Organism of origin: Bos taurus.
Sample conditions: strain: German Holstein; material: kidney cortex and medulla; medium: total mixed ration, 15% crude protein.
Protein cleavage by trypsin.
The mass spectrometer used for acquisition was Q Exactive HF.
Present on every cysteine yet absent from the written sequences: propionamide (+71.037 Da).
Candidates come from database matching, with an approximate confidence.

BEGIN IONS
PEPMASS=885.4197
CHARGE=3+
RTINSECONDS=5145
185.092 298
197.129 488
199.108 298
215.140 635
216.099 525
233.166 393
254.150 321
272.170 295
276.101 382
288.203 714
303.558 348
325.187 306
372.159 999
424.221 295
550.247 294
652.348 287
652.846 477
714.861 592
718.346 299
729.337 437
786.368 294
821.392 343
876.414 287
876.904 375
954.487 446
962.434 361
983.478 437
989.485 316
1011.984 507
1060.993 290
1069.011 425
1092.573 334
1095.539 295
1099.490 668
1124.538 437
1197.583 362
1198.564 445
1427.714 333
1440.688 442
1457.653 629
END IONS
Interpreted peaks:
y3 +NYK	424.221
y5 +FF	718.346
y7 +ED	962.434
y8 +H	1099.490
y8^2	550.247
y9 +V	1198.564
y11 +MQ	1457.653
y11^2	729.337
y13^2 +AI	821.392
y16^2 +PVQ	983.478
y17^2 +G	1011.984
y18^2 +N	1069.011
b11	1197.583
y14-H2O^2	876.414
y14-NH3^2	876.904
y19-NH3^2	1124.538
b3-H2O	372.159
a2	215.140
int(PV)	197.129
int(GPV)	254.150
int(M[Oxidation]Q)	276.101
int(PVQ)	325.187
Top candidate: EIM[Oxidation]QNGPVQAIMQVHEDFFNYK, 0.90
Mods: oxidation on M3
Intensity explained: 58%
Protein match: Tubulointerstitial nephritis antigen (TINAG, Q3SZI1)
Location: 367-388
Residues the ladder does not order: E1-Q4, P7-Q9, A10-I11, M12-Q13, E16-D17, N20-K22